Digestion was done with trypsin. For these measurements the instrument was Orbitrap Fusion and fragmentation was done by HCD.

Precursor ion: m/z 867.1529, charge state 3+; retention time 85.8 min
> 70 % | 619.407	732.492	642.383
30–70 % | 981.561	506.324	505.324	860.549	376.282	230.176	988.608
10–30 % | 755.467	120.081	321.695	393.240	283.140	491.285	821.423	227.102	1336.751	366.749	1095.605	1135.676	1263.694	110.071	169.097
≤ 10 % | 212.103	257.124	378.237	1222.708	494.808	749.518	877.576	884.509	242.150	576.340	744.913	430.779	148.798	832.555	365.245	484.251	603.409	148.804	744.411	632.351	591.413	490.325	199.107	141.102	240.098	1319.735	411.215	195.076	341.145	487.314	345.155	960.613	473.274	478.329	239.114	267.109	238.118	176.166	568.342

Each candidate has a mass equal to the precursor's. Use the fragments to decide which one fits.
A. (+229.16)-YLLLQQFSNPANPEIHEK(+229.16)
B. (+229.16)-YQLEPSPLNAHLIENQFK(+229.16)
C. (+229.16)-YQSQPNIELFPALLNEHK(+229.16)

Selected: A, (+229.16)-YLLLQQFSNPANPEIHEK(+229.16). Per candidate, the matched b and y ions number 21 for A, 2 for B and 4 for C.

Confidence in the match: 0.99
Annotation:
ion	m/z
imm. H	110.071
imm. F	120.081
internal-PA-CO	141.102
internal-PA	169.097
internal-PE-CO	199.107
internal-NP	212.103
internal-PE	227.102
internal-HE-CO	239.114
internal-LQ	242.150
internal-QQ	257.124
internal-HE	267.109
internal-NPA	283.140
y3++	321.695
internal-NPE	341.145
a1	365.245
y1	376.282
y4++	378.237
b1	393.240
a2	478.329
y2-H2O	487.314
y6++	491.285
y2	505.324
b2	506.324
a3	591.413
b3	619.407
y9++	632.351
y3	642.383
b4	732.492
y4	755.467
a5	832.555
b5	860.549
y5	884.509
a6	960.613
y6	981.561
b6	988.608
y7	1095.605
b7	1135.676
b8	1222.708
y9	1263.694
b9-NH3	1319.735
b9	1336.751